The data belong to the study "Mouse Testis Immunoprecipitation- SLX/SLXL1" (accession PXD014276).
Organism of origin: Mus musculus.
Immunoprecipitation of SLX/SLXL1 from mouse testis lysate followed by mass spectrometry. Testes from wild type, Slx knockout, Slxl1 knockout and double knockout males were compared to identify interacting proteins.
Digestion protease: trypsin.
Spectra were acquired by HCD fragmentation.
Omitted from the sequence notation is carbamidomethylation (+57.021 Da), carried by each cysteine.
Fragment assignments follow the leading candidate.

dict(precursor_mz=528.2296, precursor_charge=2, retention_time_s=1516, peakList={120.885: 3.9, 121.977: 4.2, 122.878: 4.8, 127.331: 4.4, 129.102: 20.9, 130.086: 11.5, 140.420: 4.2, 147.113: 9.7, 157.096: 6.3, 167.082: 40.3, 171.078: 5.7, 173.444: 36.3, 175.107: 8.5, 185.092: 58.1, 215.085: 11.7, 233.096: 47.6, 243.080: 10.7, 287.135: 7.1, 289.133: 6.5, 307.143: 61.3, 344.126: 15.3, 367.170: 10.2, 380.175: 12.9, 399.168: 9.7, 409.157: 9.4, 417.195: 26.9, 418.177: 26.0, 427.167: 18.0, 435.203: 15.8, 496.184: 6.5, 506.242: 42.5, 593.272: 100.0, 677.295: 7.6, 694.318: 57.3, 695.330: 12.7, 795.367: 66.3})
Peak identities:
147.11,y1
307.14,y2
435.20,y3
506.24,y4
593.27,y5
694.32,y6
795.37,y7
129.10,y1-H2O
130.09,y1-NH3
289.13,y2-H2O
418.18,y3-NH3
677.30,y6-NH3
243.08,b2-H2O
344.13,b3-H2O
233.10,a2
287.14,int(SAQ)
Likeliest peptide: EMTTSAQCK
Probability: 99%
Monoisotopic mass: 1054.4423 Da; Mass error: +2.2 ppm; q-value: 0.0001; Taxon: Mus musculus; Observed mass: 1054.445 Da